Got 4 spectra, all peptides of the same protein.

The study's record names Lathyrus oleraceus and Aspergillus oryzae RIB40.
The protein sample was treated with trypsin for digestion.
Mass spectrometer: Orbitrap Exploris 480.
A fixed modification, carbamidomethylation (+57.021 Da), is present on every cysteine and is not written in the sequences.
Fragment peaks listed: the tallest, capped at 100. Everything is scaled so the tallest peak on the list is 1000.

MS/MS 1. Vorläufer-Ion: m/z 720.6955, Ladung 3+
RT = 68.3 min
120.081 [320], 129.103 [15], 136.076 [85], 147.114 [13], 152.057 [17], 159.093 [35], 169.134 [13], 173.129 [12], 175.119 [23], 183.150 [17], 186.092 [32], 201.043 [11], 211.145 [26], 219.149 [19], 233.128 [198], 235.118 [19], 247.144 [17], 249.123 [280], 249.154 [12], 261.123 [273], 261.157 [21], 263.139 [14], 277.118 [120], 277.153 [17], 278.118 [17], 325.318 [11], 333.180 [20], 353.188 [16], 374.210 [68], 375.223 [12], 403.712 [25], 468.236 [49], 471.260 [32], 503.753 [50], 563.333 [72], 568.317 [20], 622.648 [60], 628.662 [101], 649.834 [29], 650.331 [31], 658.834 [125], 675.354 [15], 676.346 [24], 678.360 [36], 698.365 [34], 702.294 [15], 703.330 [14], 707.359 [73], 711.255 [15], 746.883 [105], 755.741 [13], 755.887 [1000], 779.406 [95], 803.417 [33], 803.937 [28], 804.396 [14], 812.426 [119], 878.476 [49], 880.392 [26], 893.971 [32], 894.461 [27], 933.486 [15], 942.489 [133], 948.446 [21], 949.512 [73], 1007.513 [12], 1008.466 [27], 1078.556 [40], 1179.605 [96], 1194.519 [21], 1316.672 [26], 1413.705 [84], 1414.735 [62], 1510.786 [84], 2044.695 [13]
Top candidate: FEPYLPPHTEAVTDQLFR
How sure: confident
Lower-ranked matches: -
Labelled peaks:
  120.081 imm F
  136.076 imm Y
  175.119 y1
  183.150 int. LP-28
  211.145 int. LP
  233.128 int. PY-28
  235.118 int. PH
  249.123 a2
  261.123 int. PY
  277.118 b2
  277.153 int. YL
  374.210 int. PYL
  471.260 int. PYLP
  563.333 y4
  568.317 int. PYLPP
  628.662 y16(3+)
  649.834 y11-18(2+)
  650.331 y11-18(2+) 13C
  658.834 y11(2+)
  678.360 y5
  698.365 y12-18(2+)
  707.359 y12(2+)
  746.883 y13-18(2+)
  755.887 y13(2+)
  779.406 y6
  803.417 y14-18(2+)
  812.426 y14(2+)
  878.476 y7
  893.971 y15(2+)
  933.486 y16-18(2+)
  942.489 y16(2+)
  949.512 y8
  1078.556 y9
  1179.605 y10
  1316.672 y11
  1413.705 y12
  1510.786 y13

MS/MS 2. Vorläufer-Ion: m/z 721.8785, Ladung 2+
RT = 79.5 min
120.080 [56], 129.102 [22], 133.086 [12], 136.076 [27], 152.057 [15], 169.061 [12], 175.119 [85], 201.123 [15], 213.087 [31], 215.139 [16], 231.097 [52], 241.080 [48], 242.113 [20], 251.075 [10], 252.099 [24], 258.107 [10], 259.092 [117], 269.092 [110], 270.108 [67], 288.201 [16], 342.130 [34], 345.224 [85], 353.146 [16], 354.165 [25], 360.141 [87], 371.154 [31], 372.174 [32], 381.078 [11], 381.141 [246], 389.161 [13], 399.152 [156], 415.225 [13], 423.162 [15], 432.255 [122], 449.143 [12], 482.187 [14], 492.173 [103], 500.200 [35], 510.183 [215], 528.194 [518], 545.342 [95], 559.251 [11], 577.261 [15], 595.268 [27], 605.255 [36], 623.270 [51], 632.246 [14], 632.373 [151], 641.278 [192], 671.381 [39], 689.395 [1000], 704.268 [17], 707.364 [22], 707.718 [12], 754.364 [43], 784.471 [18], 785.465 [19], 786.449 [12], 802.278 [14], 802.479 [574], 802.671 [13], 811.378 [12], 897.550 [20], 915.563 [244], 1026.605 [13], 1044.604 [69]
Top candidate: [Gln->pyro-Glu]-QGTEELLGSLSGLR
How sure: confident
Lower-ranked matches: -
Labelled peaks:
  169.061 b2
  175.119 y1
  201.123 int. SL
  213.087 int. TE-18
  231.097 int. TE
  241.080 int. EE-18
  242.113 a3
  252.099 b3-18
  259.092 int. EE
  270.108 b3
  288.201 y2
  342.130 int. TEE-18
  345.224 y3
  354.165 int. EEL-18
  360.141 int. TEE
  371.154 a4
  372.174 int. EEL
  381.141 b4-18
  399.152 b4
  415.225 y4-17
  432.255 y4
  500.200 a5
  510.183 b5-18
  528.194 b5
  545.342 y5
  623.270 b6-18
  632.373 y6
  641.278 b6
  671.381 y7-18
  689.395 y7
  754.364 b7
  784.471 y8-18
  802.479 y8
  811.378 b8
  897.550 y9-18
  915.563 y9
  1026.605 y10-18
  1044.604 y10

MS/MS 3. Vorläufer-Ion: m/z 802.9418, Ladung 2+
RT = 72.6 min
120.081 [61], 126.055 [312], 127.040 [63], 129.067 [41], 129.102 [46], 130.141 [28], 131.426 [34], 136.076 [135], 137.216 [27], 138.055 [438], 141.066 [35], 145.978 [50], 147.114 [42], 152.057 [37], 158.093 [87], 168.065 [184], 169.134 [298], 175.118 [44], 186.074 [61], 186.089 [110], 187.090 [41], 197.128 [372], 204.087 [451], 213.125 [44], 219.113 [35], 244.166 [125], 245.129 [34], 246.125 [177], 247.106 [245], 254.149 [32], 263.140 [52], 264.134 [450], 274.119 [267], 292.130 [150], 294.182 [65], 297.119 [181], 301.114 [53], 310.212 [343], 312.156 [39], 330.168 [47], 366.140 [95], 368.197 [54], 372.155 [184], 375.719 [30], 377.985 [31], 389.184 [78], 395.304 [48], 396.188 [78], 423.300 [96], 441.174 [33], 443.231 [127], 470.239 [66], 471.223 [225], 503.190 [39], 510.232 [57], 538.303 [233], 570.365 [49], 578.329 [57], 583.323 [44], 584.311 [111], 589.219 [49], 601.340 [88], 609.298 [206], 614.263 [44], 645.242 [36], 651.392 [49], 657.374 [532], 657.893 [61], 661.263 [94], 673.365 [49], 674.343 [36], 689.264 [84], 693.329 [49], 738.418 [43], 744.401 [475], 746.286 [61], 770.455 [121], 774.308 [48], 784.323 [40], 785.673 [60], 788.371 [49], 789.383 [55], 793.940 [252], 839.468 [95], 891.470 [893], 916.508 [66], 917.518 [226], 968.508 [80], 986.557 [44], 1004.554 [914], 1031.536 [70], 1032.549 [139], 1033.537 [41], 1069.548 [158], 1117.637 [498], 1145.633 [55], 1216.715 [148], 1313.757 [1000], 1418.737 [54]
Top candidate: QYPVIIFSPGLGASR
How sure: confident
Lower-ranked matches: -
Labelled peaks:
  120.081 imm F
  129.067 int. GA
  136.076 imm Y
  158.093 y1-17
  169.134 int. PV-28
  175.118 y1
  197.128 int. PV
  264.134 a2
  274.119 b2-18
  292.130 b2
  310.212 int. PVI
  372.155 b3-17
  389.184 b3
  423.300 int. PVII
  470.239 b4-18
  471.223 b4-17
  570.365 int. PVIIF
  583.323 b5-18
  584.311 b5-17
  601.340 b5
  657.374 y7
  744.401 y8
  793.940 precursor-18(2+)
  891.470 y9
  986.557 y10-18
  1004.554 y10
  1117.637 y11
  1216.715 y12
  1313.757 y13

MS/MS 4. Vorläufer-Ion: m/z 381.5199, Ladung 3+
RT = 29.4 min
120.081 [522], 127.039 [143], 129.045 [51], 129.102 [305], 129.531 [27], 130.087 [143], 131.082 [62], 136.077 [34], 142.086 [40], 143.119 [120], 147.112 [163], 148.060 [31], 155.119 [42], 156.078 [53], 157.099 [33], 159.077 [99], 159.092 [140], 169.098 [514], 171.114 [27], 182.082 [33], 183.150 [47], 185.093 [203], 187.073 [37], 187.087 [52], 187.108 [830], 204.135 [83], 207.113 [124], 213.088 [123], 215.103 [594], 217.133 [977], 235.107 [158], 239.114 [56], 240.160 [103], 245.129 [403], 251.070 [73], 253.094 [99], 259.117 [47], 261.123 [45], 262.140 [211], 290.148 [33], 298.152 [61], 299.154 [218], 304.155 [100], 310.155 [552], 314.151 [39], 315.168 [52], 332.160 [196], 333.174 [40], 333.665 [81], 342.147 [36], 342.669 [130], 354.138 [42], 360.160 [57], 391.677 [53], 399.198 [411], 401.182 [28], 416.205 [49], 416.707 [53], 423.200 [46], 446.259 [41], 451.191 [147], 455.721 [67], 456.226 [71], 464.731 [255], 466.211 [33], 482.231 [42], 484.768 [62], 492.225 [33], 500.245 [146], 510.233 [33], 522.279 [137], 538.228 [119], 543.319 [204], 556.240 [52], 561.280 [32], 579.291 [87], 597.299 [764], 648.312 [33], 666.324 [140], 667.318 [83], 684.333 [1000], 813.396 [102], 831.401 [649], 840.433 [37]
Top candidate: VDPFSPTHDK
How sure: confident
Lower-ranked matches: -
Labelled peaks:
  120.081 imm F
  129.102 y1-18
  130.087 y1-17
  147.112 y1
  157.099 int. SP-28
  185.093 int. SP
  187.108 a2
  207.113 int. FS-28
  213.088 int. DP
  215.103 b2
  217.133 int. PF-28
  235.107 int. FS
  239.114 int. TH
  245.129 int. PF
  253.094 int. HD
  262.140 y2
  290.148 y5-18(2+)
  299.154 y5(2+)
  310.155 y8(3+)
  314.151 int. PFS-18
  332.160 int. PFS
  333.665 y6-18(2+)
  342.669 y6(2+)
  354.138 int. THD
  399.198 y3
  416.205 y7(2+)
  416.707 y7(2+) 13C
  423.200 int. SPTH
  451.191 int. PTHD
  455.721 y8-18(2+)
  456.226 y8-18(2+) 13C
  464.731 y8(2+)
  500.245 y4
  579.291 y5-18
  597.299 y5
  666.324 y6-18
  667.318 int. PFSPTH
  684.333 y6
  813.396 y7-18
  831.401 y7

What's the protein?
1-alkyl-2-acetylglycerophosphocholine esterase (AO090012000372, Q2UD03, Aspergillus oryzae).

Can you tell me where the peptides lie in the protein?
VDPFSPTHDK (62-71), FEPYLPPHTEAVTDQLFR (89-106), QYPVIIFSPGLGASR (136-150), QGTEELLGSLSGLR (337-350).

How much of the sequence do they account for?
57 of 389 residues covered (15%).